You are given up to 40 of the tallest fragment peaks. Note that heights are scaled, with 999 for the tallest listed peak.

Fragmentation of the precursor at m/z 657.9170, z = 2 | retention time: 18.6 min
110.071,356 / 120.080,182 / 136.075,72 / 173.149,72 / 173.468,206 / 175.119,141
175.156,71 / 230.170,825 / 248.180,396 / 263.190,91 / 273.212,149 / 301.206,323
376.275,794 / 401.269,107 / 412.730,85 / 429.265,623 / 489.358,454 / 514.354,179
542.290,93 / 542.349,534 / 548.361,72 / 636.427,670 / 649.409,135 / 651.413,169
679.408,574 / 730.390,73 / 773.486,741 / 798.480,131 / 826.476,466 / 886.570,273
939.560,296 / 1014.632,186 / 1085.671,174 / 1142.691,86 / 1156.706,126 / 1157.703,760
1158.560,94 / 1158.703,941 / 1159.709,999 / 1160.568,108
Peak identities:
376.275: y1
489.358: y2
636.427: y3
773.486: y4
886.570: y5
1014.632: y6
301.206: b1
429.265: b2
542.349: b3
679.408: b4
826.476: b5
939.560: b6
273.212: a1
401.269: a2
514.354: a3
651.413: a4
798.480: a5
649.409: precursor-NH3²⁺
110.071: immonium H
120.080: immonium F
230.170: tag ion
Putative peptide: [+229.1629]-AQLHFIK[+229.1629], probability 99%
Mods: a TMT 6/10/11-plex tag on the N-terminus and a TMT 6/10/11-plex tag on K7 | Molecular formula: C57[13C]8H105N13[15N]2O13 | Mass error: -2.3 ppm | Intensity explained: 64% | Bond coverage: 6 of 6 | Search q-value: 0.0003 | From protein: Mitochondrial import receptor subunit-like protein (CTHT_0062880, G0SE88) | Protein positions: 410-416 | Neutral mass: 1313.819 Da

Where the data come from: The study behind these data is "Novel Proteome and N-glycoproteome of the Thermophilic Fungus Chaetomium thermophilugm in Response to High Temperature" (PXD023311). Sample source (organism): Thermochaetoides thermophila. Digestion: trypsin. Spectra were recorded on Q Exactive Plus using HCD fragmentation.